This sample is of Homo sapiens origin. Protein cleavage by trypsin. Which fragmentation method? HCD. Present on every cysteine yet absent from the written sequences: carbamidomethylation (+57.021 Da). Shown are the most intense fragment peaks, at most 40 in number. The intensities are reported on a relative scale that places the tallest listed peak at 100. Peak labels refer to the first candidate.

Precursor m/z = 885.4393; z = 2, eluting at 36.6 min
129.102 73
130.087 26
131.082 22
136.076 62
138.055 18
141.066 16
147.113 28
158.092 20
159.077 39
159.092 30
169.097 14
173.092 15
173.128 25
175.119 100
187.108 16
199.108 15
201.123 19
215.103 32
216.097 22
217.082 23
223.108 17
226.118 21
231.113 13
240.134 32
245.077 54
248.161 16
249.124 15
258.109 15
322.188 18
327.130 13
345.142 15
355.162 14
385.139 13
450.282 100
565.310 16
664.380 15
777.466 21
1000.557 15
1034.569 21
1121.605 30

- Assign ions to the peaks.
  131.08 [a(2)], 141.07 [b(2)-H2O], 158.09 [y(1)-NH3], 159.08 [b(2)], 173.13 [TV-CO internal], 175.12 [y(1)], 187.11 [VD-CO internal], 201.12 [TV internal], 215.10 [VD internal], 216.10 [SGA internal], 217.08 [DE-CO internal], 240.13 [b(3)-H2O], 245.08 [DE internal], 258.11 [GAE internal], 322.19 [y(2)], 345.14 [SGAE internal], 355.16 [b(4)-H2O], 450.28 [y(3)], 565.31 [y(4)], 664.38 [y(5)], 777.47 [y(6)], 1034.57 [y(9)], 1121.61 [y(10)]

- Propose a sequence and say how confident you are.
  GTVDEFSGAEIVDKFR (very strong)

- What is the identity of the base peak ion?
  m/z 175.119 is y(1): the last residue (R), charge 1+.

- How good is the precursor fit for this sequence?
  Calculation gives m/z 885.4389, hence an error of +0.5 ppm.

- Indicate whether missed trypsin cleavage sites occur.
  n = 1; after K14.

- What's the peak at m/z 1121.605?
  The peak at m/z 1121.605 belongs to y(10), i.e. the last 10 residues (SGAEIVDKFR), charge 1+.